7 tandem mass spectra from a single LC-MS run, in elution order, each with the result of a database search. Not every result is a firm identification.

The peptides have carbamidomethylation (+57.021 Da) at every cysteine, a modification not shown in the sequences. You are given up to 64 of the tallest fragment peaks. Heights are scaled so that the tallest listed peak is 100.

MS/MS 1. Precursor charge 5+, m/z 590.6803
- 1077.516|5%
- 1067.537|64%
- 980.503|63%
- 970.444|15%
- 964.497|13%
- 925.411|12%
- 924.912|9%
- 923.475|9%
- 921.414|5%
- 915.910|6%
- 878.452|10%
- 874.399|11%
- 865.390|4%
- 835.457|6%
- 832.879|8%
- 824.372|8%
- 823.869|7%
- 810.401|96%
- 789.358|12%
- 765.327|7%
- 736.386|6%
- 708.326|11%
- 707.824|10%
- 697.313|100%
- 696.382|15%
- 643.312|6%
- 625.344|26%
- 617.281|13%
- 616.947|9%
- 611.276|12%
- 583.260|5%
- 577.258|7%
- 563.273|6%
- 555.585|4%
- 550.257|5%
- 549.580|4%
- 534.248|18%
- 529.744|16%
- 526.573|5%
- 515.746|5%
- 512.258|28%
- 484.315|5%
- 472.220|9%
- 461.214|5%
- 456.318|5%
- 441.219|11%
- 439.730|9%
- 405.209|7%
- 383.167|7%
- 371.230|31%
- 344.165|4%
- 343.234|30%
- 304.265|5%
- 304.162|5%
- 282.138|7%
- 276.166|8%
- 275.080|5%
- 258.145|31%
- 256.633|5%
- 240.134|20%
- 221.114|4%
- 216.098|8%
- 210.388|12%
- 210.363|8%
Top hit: HRGPDSN[Deamidated]GVHVQEYSTTLCNALAHER
Assignment confidence: fairly confident
Competing matches: none
Formula: C122H189N41O43S
Error: +2.3 ppm
Cleavages seen: 14 of 25
Ions assigned: 304.162 [y_2], 441.219 [y_3], 221.114 [y_3++], 512.258 [y_4], 256.633 [y_4++], 625.344 [y_5], 696.382 [y_6], 970.444 [y_8], 563.273 [b_5], 282.138 [b_5++], 765.327 [b_7], 383.167 [b_7++], 921.414 [b_9], 461.214 [b_9++], 529.744 [b_10++], 643.312 [b_12++], 707.824 [b_13++], 472.220 [b_13+++], 789.358 [b_14++], 526.573 [b_14+++], 832.879 [b_15++], 555.585 [b_15+++], 823.869 [b_15-H2O++], 824.372 [b_15-NH3++], 874.399 [b_16-H2O++], 924.912 [b_17-H2O++], 925.411 [b_17-NH3++], 708.326 [b_13++ 13C]

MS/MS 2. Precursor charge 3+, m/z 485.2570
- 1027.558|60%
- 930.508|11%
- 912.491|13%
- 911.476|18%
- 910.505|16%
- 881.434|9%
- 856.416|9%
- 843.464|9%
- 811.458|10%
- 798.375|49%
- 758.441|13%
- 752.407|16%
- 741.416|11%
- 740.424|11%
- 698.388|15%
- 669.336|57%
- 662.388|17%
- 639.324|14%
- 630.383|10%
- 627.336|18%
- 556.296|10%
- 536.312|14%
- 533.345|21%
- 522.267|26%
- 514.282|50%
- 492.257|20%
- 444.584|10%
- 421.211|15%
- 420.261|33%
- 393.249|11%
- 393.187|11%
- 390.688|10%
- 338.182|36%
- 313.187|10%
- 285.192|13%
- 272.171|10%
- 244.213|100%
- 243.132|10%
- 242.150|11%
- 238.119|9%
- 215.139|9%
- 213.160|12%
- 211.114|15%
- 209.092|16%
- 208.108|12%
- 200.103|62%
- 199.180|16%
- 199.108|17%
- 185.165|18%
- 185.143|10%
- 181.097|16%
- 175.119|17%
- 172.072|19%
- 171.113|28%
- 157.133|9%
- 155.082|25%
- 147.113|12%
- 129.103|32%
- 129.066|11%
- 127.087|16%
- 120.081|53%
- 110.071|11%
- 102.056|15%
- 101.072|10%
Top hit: GPTADVTALAFHPR via the M+1 peak
Assignment confidence: fairly confident
Competing matches: none
Formula: C65H101N19O19
Cleavages seen: 8 of 13
Ions assigned: 175.119 [y_1], 272.171 [y_2], 556.296 [y_4], 627.336 [y_5], 740.424 [y_6], 811.458 [y_7], 912.491 [y_8], 155.082 [b_2], 238.119 [b_3-H2O], 127.087 [a_2], 110.071 [immonium H], 120.081 [immonium F]

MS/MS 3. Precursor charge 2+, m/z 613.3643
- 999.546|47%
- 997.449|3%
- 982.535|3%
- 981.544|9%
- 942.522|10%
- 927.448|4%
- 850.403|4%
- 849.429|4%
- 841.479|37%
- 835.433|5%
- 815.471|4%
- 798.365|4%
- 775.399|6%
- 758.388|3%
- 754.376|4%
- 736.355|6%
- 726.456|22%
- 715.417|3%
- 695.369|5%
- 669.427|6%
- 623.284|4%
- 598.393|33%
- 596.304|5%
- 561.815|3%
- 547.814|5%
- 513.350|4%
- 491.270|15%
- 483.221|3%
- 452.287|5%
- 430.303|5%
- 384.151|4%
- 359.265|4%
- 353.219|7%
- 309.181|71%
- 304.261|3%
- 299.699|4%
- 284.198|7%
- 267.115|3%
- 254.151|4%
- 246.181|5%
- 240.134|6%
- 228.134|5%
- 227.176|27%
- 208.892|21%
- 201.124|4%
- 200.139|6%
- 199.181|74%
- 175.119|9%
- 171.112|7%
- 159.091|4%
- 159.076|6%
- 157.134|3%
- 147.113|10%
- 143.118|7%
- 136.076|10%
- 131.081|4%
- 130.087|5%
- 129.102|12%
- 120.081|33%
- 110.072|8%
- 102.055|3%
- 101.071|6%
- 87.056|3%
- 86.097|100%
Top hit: LLGTN[Deamidated]GAPAALVK
Assignment confidence: confident
Competing matches: none
Formula: C55H96N14O17
Error: +5.1 ppm
Cleavages seen: 10 of 12
Ions assigned: 147.113 [y_1], 246.181 [y_2], 359.265 [y_3], 430.303 [y_4], 598.393 [y_6], 299.699 [y_6++], 669.427 [y_7], 726.456 [y_8], 841.479 [y_9], 942.522 [y_10], 999.546 [y_11], 227.176 [b_2], 284.198 [b_3], 129.102 [y_1-H2O], 130.087 [y_1-NH3], 981.544 [y_11-H2O], 491.270 [y_11-H2O++], 547.814 [y_12-H2O++], 199.181 [a_2], 131.081 [int. GT-CO], 143.118 [int. LG-CO], 159.076 [int. GT], 171.112 [int. LG], 240.134 [int. APA], 353.219 [int. PAAL], 452.287 [int. PAALV], 86.097 [immonium L/I]

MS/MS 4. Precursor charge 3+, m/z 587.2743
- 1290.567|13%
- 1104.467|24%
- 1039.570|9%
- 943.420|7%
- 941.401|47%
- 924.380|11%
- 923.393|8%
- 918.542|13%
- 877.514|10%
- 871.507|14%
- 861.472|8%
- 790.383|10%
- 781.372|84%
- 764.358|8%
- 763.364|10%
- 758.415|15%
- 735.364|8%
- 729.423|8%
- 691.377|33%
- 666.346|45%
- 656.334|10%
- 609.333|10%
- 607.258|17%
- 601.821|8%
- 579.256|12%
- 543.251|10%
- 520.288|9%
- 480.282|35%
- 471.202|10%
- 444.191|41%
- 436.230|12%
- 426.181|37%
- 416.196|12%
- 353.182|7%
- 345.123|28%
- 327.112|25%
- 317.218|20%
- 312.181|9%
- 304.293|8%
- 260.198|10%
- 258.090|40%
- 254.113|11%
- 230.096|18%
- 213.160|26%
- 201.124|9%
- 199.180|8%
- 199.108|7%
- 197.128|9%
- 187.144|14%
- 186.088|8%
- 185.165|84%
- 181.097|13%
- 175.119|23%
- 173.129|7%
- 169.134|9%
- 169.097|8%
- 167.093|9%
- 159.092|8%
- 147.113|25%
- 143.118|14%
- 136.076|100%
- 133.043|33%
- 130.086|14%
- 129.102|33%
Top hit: VIPCSVYCN[Deamidated]GEYGLK
Assignment confidence: confident
Competing matches: none
Formula: C77H118N18O25S2
Error: +3.1 ppm
Cleavages seen: 10 of 14
Ions assigned: 147.113 [y_1], 260.198 [y_2], 317.218 [y_3], 480.282 [y_4], 666.346 [y_6], 781.372 [y_7], 941.401 [y_8], 471.202 [y_8++], 1104.467 [y_9], 1290.567 [y_11], 213.160 [b_2], 129.102 [y_1-H2O], 130.086 [y_1-NH3], 763.364 [y_7-H2O], 923.393 [y_8-H2O], 924.380 [y_8-NH3], 185.165 [a_2], 230.096 [int. PC-CO], 258.090 [int. PC], 327.112 [int. PCS-H2O], 345.123 [int. PCS], 444.191 [int. PCSV], 607.258 [int. PCSVY], 133.043 [immonium C(cam)], 136.076 [immonium Y]

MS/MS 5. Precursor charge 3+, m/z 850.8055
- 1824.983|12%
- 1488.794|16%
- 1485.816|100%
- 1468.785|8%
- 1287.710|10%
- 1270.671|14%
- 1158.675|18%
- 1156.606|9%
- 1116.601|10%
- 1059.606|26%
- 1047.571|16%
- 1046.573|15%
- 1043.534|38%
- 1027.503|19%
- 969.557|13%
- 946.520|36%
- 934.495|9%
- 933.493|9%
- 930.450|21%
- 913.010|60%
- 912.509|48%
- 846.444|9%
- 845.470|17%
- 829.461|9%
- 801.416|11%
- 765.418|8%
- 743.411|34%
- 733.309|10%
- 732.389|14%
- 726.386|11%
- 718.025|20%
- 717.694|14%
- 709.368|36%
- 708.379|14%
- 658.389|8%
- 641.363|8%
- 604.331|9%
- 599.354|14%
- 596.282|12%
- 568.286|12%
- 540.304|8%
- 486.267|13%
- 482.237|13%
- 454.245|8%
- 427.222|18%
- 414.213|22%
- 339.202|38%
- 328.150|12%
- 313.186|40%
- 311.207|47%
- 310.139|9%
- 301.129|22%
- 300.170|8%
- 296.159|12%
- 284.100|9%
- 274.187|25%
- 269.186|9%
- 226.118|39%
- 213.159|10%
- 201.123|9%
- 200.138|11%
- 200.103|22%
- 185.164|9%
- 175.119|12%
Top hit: QALWNLPAGLPTEVITLQEEAKK via the M+1 peak
Assignment confidence: confident
Competing matches: none
Formula: C116H189N29O35
Cleavages seen: 11 of 22
Ions assigned: 604.331 [y_5], 732.389 [y_6], 845.470 [y_7], 946.520 [y_8], 1059.606 [y_9], 1158.675 [y_10], 1287.710 [y_11], 1485.816 [y_13], 743.411 [y_13++], 912.509 [y_17++], 200.103 [b_2], 313.186 [b_3], 726.386 [b_6], 1468.785 [y_13-NH3], 296.159 [b_3-NH3], 482.237 [b_4-NH3], 596.282 [b_5-NH3], 708.379 [b_6-H2O], 709.368 [b_6-NH3], 933.493 [b_9-H2O], 1046.573 [b_10-H2O], 1047.571 [b_10-NH3], 185.164 [int. VI-CO], 200.138 [int. AK], 213.159 [int. VI], 226.118 [int. PAG], 300.170 [int. LW], 301.129 [int. WN], 310.139 [int. PTE-H2O], 328.150 [int. PTE], 339.202 [int. LPAG], 414.213 [int. LWN], 427.222 [int. PTEV], 540.304 [int. PTEVI], 913.010 [y_17++ 13C], 934.495 [b_9-H2O 13C]

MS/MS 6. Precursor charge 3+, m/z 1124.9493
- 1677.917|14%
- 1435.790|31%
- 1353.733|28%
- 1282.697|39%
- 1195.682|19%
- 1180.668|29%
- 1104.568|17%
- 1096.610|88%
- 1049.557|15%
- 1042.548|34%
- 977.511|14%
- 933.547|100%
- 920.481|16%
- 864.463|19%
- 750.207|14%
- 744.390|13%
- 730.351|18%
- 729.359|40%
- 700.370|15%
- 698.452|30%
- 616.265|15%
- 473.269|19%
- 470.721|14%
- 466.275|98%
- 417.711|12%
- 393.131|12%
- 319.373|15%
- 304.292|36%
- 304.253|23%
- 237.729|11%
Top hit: SLLPFDQQLPSPSTPSPLIASVYPLASVPPPR via the M+1 peak
Assignment confidence: tentative
Competing matches: none
Ions assigned: 466.275 [y_4], 933.547 [y_9], 1096.610 [y_10], 1195.682 [y_11], 1282.697 [y_12], 1353.733 [y_13], 1042.548 [b_9], 616.265 [int. PFDQQ]

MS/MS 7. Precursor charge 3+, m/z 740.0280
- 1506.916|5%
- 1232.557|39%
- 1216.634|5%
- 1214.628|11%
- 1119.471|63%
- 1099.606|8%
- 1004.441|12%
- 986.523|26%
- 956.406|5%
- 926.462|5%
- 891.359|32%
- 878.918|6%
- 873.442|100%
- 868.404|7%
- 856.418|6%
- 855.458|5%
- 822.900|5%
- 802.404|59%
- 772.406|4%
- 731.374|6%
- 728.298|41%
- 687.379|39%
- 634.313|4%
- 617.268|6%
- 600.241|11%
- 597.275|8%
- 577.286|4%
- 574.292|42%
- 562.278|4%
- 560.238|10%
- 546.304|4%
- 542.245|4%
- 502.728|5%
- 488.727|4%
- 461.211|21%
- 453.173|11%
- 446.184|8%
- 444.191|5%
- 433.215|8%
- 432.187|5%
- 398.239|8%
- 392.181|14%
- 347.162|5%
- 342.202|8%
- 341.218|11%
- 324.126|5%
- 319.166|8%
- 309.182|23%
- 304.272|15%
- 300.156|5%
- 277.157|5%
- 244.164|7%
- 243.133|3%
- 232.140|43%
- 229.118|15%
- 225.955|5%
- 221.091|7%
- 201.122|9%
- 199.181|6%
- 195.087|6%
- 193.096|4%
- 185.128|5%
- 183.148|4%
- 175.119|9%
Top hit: GHEEFQYLDLIADIINN[Deamidated]GR
Assignment confidence: confident
Competing matches: none
Formula: C98H148N26O33
Error: -3.6 ppm
Cleavages seen: 17 of 18
Ions assigned: 175.119 [y_1], 232.140 [y_2], 347.162 [y_3], 461.211 [y_4], 574.292 [y_5], 687.379 [y_6], 802.404 [y_7], 873.442 [y_8], 986.523 [y_9], 1099.606 [y_10], 1214.628 [y_11], 195.087 [b_2], 324.126 [b_3], 453.173 [b_4], 600.241 [b_5], 728.298 [b_6], 891.359 [b_7], 446.184 [b_7++], 1004.441 [b_8], 502.728 [b_8++], 1119.471 [b_9], 560.238 [b_9++], 1232.557 [b_10], 822.900 [b_14++], 856.418 [y_8-NH3], 185.128 [int. IA], 201.122 [int. LD-CO], 229.118 [int. LD], 300.156 [int. IAD], 341.218 [int. IIN], 342.202 [int. LDL], 392.181 [int. YLD]

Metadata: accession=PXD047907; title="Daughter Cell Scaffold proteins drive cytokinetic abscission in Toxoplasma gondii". Taxonomy: Toxoplasma gondii GT1. Sample conditions: material: tachyzoites. Enzymatic digestion was performed using trypsin. Instrument: Q Exactive.